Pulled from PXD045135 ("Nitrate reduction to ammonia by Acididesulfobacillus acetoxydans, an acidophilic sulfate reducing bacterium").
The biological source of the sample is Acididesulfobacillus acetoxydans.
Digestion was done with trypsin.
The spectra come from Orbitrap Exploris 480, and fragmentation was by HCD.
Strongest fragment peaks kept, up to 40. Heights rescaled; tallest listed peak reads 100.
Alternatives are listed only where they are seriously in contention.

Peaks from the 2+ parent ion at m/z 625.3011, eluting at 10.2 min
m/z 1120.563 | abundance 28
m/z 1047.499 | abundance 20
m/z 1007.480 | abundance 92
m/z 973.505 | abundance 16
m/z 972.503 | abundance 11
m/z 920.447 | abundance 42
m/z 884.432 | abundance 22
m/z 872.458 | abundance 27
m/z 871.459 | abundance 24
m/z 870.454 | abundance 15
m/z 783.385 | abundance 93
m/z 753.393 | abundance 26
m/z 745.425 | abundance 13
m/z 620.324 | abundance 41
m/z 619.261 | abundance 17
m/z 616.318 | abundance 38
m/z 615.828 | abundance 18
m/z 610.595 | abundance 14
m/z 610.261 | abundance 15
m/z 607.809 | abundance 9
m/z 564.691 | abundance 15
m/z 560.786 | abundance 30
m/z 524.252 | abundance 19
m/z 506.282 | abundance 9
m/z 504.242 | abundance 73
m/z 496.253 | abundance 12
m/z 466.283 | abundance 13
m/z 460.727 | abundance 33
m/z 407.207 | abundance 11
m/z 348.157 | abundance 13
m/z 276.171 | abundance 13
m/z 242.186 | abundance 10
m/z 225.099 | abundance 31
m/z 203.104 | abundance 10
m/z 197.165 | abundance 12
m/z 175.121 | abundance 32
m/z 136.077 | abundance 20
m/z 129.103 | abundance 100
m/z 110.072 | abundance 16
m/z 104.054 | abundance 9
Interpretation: TTYMKEYGTR, secure
Chemical formula: C54H84N14O18S | Share of listed intensity explained: 19% | Backbone bonds with an ion: 6 of 9 | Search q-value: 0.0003 | Species: Acididesulfobacillus acetoxydans | Neutral mass: 1248.588 Da | Order not shown by the fragments: K5-E6, Y7-G8
Fragment ions: 175.121: y1 +R, 276.171: y2 +T, 496.253: y4 +YG, 753.393: y6 +KE, 884.432: y7 +M, 1047.499: y8 +Y, 524.252: y8++, 203.104: b2 +TT, 348.157: b3-H2O, 104.054: immonium M, 136.077: immonium Y
Likely also present: KLSHYNVMTR (2+, m/z 624.83): 242.186: b2, 407.207: y3, 466.283: b4, 620.324: y5, 783.385: y6, 920.447: y7, 1007.480: y8, 1120.563: y9